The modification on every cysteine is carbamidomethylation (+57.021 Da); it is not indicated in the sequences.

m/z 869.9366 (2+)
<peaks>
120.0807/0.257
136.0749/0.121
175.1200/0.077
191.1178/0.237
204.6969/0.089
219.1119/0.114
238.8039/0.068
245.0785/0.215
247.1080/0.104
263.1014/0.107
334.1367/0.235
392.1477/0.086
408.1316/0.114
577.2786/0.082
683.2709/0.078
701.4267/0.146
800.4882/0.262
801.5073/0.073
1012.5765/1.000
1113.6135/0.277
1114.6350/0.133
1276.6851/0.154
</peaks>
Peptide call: AFDEYTPDVTAQIIR
Probability: 99%
Modified residues: none
Elemental formula: C78H119N19O26
Matched intensity: 74%
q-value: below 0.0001
Source protein: Foldase protein PrsA (prsA, Q04KU8)
Residues: 138-152
Protein's organism: Streptococcus pneumoniae
Precursor neutral mass: 1737.859 Da
Stretches of unproven order: A1-F2, P7-D8, T10-I14
Marked peaks:
<peaks>
120.0807/0.257 <immonium F>
136.0749/0.121 <immonium Y>
175.1200/0.077 <y1>
191.1178/0.237 <a2>
204.6969/0.089 <unassigned>
219.1119/0.114 <b2>
238.8039/0.068 <unassigned>
245.0785/0.215 <unassigned>
247.1080/0.104 <unassigned>
263.1014/0.107 <internal FD>
334.1367/0.235 <b3>
392.1477/0.086 <unassigned>
408.1316/0.114 <unassigned>
577.2786/0.082 <unassigned>
683.2709/0.078 <unassigned>
701.4267/0.146 <y6>
800.4882/0.262 <y7>
801.5073/0.073 <unassigned>
1012.5765/1.000 <y9>
1113.6135/0.277 <y10>
1114.6350/0.133 <unassigned>
1276.6851/0.154 <y11>
</peaks>

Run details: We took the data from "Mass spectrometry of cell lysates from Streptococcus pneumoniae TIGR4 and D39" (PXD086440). Organisms in this study: Streptococcus pneumoniae TIGR4 and Streptococcus pneumoniae D39. Recorded for this sample: strain: D39; genotype: wild type; material: cell lysate; extract: size-exclusion fractions 4-5, >10 kDa, SDS-PAGE band. Proteolysis was carried out with trypsin. Recorded on Q Exactive HF.